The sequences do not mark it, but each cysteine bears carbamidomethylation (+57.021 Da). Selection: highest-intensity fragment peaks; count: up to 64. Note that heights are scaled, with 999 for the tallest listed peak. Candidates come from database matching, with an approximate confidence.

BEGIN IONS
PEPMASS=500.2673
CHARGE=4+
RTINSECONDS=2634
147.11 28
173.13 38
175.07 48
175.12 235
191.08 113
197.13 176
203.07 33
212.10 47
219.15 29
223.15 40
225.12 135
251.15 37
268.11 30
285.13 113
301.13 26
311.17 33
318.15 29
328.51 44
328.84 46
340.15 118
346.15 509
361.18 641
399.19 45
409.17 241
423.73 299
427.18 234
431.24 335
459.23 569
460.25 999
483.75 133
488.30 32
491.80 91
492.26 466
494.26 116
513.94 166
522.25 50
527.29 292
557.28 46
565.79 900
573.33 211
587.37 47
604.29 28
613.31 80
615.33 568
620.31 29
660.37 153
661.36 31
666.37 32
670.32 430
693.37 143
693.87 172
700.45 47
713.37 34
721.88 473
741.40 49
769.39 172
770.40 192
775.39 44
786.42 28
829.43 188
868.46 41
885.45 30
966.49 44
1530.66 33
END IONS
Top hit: [Gln->pyro-Glu]-QPHLPGGVVFHYRPGPTR
Confidence in the match: 99%
Other possibilities: none close
Molecular formula: C93H136N28O22 | Theoretical neutral mass: 1997.0384 Da | Mass error: +0.8 ppm | Bond coverage: 11 of 17 | From protein: Aggrecan core protein (ACAN, P16112) | Taxon: Homo sapiens | Measured neutral mass: 1997.040 Da | Order taken from the database: Q1-H3, Y12-R13, P14-T17
Peak assignments: 565.79 (y_9^2+) | 459.23 (b_4) | 615.33 (y_10^2+) | 346.15 (b_3) | 721.88 (y_13^2+) | 492.26 (y_8^2+) | 670.32 (b_7) | 431.24 (a_4) | 423.73 (y_7^2+) | 527.29 (y_5) | 175.12 (y_1) | 770.40 (y_14^2+) | 829.43 (y_7-NH3) | 769.39 (b_8) | 693.87 (y_12^2+ 13C) | 513.94 (y_14^3+) | 693.37 (y_12^2+) | 483.75 (y_8-NH3^2+) | 285.13 (FH internal) | 191.08 (b_2-H2O) | 613.31 (b_6) | 741.40 (a_8) | 212.10 (PGG internal) | 557.28 (y_9-NH3^2+) | 328.84 (y_8^3+ 13C) | 966.49 (y_8-NH3) | 328.51 (y_8^3+) | 868.46 (b_9) | 223.15 (HL-CO internal) | 251.15 (HL internal) | 713.37 (y_13-NH3^2+) | 311.17 (PGGV internal) | 666.37 (y_6-NH3) | 318.15 (a_3) | 604.29 (FHYR internal) | 301.13 (HY internal)

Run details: Derived from Homo sapiens. Recorded for this sample: material: urine; method: MStern blot, Q Exactive, 75 min gradient, DDA. Tandem mass spectra were obtained by HCD.